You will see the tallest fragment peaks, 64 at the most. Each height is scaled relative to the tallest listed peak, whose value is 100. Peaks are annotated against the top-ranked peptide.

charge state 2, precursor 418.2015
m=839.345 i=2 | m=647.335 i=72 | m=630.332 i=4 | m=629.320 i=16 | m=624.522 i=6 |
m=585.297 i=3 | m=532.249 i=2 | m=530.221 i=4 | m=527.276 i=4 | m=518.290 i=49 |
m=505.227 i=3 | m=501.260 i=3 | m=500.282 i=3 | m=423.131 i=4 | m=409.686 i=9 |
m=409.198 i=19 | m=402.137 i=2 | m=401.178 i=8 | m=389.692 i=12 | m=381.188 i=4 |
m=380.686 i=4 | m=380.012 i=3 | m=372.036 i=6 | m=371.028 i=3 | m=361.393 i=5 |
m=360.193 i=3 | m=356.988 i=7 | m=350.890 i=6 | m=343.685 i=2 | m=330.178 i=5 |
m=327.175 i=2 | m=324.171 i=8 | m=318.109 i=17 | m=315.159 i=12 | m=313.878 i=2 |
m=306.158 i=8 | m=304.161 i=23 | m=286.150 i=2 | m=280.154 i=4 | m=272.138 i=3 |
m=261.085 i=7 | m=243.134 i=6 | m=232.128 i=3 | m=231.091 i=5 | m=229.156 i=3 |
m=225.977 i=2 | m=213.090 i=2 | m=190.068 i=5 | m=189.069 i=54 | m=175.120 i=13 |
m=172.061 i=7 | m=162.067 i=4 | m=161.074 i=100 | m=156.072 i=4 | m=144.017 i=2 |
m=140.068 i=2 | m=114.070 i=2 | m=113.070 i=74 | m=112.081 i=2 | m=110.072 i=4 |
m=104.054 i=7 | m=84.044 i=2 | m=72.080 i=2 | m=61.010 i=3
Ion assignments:
* 84.044 = Imm-E-18
* 104.054 = Imm-M
* 161.074 = a2
* 175.120 = y1
* 189.069 = b2
* 243.134 = int(LE)
* 286.150 = y2-18
* 304.161 = y2
* 318.109 = b3
* 324.171 = y5^2
* 380.686 = y6-18^2
* 389.692 = y6^2
* 409.198 = prec-18^2
* 409.686 = prec-17^2
* 500.282 = y4-18
* 518.290 = y4
* 532.249 = b5
* 629.320 = y5-18
* 647.335 = y5
Candidate: GMETLER
Match probability: 95%
Modified residues: none | Chemical formula: C33H58N10O13S | Theoretical neutral mass: 834.3906 Da | Explained intensity: 62% | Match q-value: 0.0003 | Protein match: Phosphoesterase (hflC, I3R2N0) | Position in protein: 260-266 | Species: Haloferax mediterranei | Precursor neutral mass: 834.388 Da | Residues the ladder does not order: T4-L5

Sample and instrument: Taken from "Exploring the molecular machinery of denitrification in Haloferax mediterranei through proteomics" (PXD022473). The biological material was derived from Haloferax mediterranei ATCC 33500. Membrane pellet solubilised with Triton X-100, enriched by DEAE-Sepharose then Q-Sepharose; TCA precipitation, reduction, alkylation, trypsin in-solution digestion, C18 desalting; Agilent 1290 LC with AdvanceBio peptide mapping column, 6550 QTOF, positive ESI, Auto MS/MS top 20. Recorded for this sample: strain: R-4 (ATCC 33500); material: membrane fraction (detergent micelles); genotype: wild type; treatment: anaerobic with 50 mM nitrate (denitrifying); time: 6 days anaerobic incubation; medium: 20% salt water with 0.5% yeast extract; extract: Triton X-100 solubilised membrane proteins; method: reversed-phase peptide LC, positive ESI QTOF, Auto MS/MS. The peptides come from proteins digested with trypsin. Peptide fragmentation: CID.